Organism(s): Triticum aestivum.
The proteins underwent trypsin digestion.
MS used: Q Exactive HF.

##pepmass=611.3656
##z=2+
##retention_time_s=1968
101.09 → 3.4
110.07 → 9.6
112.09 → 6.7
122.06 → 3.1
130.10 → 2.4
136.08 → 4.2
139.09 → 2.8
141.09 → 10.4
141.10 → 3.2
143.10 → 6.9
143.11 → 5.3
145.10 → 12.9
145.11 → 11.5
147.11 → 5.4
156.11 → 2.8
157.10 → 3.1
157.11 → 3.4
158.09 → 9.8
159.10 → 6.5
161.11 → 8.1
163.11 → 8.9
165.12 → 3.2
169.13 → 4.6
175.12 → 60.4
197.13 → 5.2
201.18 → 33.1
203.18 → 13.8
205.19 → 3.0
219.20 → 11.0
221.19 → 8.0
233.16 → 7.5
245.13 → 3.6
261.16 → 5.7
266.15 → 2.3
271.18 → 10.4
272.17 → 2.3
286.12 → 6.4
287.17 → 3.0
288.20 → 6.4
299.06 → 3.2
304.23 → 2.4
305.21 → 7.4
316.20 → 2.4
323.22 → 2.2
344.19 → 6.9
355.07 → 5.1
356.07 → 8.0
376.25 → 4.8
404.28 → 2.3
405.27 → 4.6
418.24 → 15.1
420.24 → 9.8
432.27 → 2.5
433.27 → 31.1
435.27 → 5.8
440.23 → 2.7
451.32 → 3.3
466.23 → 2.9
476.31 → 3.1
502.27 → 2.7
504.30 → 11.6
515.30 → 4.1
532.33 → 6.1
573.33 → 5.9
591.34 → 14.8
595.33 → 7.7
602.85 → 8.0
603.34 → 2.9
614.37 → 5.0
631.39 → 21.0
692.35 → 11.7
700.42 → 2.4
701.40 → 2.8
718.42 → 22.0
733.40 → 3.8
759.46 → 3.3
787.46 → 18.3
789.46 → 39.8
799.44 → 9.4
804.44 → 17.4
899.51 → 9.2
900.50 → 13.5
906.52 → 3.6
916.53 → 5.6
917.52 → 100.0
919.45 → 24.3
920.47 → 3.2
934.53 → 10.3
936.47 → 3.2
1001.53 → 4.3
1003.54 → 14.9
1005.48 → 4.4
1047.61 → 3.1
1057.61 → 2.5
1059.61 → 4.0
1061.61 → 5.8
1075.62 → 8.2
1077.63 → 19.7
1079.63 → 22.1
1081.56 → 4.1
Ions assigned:
  175.12 y1+ +R
  288.20 y2+ +I
  435.27 y3+ +F
  631.39 y5+ +PV
  316.20 y5++
  718.42 y6+ +S
  789.46 y7+ +A
  433.27 b1+ +(+304.21)-Q
  504.30 b2+ +A
  591.34 b3+ +S
  787.46 b5+ +PV
  934.53 b6+ +F
  1047.61 b7+ +I
  157.11 y1-H2O+
  158.09 y1-NH3+
  271.18 y2-NH3+
  418.24 y3-NH3+
  614.37 y5-NH3+
  700.42 y6-H2O+
  701.40 y6-NH3+
  573.33 b3-H2O+
  916.53 b6-H2O+
  405.27 a1+
  476.31 a2+
  759.46 a5+
  602.85 parent-NH3++
  169.13 internal PV-CO
  197.13 internal PV
  233.16 internal FI-CO
  261.16 internal FI
  344.19 internal PVF
  112.09 imm. R-NH3
  305.21 whole tag
Proposed peptides:
1) (+304.21)-QASPVFIR (very high, 98%)
PTMs: an iTRAQ 8-plex tag on the N-terminus
Elemental formula: C49[13C]7H92N15[15N]O14
Calculated monoisotopic mass: 1220.7184 Da
Mass error: -1.4 ppm
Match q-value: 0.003
Measured neutral mass: 1220.717 Da
Cleavage: one end was not made by the enzyme